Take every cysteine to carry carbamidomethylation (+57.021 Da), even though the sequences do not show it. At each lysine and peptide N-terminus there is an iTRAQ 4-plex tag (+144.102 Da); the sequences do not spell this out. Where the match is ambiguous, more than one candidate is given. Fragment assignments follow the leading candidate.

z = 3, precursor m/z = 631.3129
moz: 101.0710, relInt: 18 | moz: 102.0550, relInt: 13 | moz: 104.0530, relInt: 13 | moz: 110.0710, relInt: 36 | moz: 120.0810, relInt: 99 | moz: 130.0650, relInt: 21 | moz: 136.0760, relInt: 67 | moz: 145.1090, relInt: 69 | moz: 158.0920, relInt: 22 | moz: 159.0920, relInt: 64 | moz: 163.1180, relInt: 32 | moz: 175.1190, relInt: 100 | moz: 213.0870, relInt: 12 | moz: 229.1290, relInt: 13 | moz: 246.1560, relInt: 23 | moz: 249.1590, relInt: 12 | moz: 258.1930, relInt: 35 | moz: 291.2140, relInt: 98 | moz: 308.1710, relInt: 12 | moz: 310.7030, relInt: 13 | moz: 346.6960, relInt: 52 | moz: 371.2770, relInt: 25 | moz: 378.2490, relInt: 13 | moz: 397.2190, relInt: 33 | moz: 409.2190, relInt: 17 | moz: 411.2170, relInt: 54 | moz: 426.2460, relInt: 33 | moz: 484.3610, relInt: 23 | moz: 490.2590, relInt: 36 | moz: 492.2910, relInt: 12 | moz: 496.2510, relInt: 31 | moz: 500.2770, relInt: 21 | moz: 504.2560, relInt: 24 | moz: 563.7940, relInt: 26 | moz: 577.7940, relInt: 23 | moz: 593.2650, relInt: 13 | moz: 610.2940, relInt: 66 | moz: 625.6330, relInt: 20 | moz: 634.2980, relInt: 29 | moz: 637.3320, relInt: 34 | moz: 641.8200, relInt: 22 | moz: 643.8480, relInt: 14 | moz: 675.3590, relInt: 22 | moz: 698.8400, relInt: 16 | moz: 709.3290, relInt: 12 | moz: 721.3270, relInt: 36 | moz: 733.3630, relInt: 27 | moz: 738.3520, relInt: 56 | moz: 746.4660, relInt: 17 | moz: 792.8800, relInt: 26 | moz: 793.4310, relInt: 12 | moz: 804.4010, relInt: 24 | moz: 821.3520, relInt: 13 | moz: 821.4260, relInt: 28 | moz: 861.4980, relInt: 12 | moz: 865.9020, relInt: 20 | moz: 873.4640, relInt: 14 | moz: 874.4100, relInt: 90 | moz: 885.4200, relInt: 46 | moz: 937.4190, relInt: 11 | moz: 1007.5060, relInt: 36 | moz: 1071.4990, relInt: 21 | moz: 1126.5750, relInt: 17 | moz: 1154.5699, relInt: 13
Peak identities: [(175.12, "y1+"), (246.16, "y2+"), (409.22, "y3+"), (496.25, "y4+"), (610.29, "y5+"), (738.35, "y6+"), (885.42, "y7+"), (1071.50, "y8+"), (792.88, "y12++"), (308.17, "b1+"), (346.70, "b4++"), (821.43, "b5+"), (411.22, "b5++"), (1007.51, "b6+"), (504.26, "b6++"), (1154.57, "b7+"), (577.79, "b7++"), (641.82, "b8++"), (698.84, "b9++"), (158.09, "y1-NH3+"), (229.13, "y2-NH3+"), (593.27, "y5-NH3+"), (721.33, "y6-NH3+"), (675.36, "b4-NH3+"), (804.40, "b5-NH3+"), (793.43, "a5+"), (1126.58, "a7+"), (625.63, "precursor-NH3+++"), (101.07, "imm. Q"), (102.06, "imm. E"), (120.08, "imm. F"), (136.08, "imm. Y"), (159.09, "imm. W"), (145.11, "cleaved tag")]
Suggested sequence: YLRDEWFQNSYAR - 99%
Calculated mass: 1890.9135 Da
Bonds covered: 10 of 12
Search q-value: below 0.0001
Source protein: Tektin-4 (Tekt4, Q149S1)
Protein positions: 51-63
Measured neutral mass: 1890.917 Da
Order not fixed by the main ion series: L2-D4

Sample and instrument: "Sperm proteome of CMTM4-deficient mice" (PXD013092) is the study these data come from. Organism: Mus musculus. Recorded for this sample: material: sperm; itraq mix: Cmtm4 knockout and wild type. Protein digestion was performed with trypsin. Instrument | Q Exactive.